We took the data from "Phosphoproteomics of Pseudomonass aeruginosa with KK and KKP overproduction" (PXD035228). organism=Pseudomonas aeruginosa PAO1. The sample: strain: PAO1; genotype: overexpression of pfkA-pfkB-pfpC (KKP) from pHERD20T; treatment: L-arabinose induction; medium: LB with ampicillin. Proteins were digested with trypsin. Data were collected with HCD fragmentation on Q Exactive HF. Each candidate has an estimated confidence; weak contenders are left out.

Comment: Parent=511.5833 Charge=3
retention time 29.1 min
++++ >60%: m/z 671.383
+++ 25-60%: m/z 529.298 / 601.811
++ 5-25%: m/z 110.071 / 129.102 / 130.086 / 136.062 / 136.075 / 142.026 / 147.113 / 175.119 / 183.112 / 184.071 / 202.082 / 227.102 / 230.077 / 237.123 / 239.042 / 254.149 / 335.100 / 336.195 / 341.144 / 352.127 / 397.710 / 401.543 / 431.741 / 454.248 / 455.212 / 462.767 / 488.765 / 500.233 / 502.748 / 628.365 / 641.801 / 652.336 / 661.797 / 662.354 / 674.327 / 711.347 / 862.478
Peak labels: 110.071 (immonium H) | 129.102 (y1-H2O) | 130.086 (y1-NH3) | 147.113 (y1) | 202.082 (a2) | 230.077 (b2) | 254.149 (int PVG) | 341.144 (int PEN) | 401.543 (y11³⁺) | 431.741 (y8²⁺) | 488.765 (y9²⁺) | 529.298 (y5) | 601.811 (y11²⁺) | 628.365 (y6) | 652.336 (y12²⁺) | 674.327 (int PENPHV) | 862.478 (y8)
Ranked matches:
* NDTPENPHVPVGEK (99%)
Modifications: none | Precursor error: +0.9 ppm | Bonds covered: 7 of 13 | Protein match: Ribosomal large subunit pseudouridine synthase B (rluB, Q9HZ55) | Residues: 2-15 | Species: Pseudomonas aeruginosa | Measured neutral mass: 1531.728 Da | Residues the ladder does not order: N1-D2, P4-E5, P7-H8, P10-E13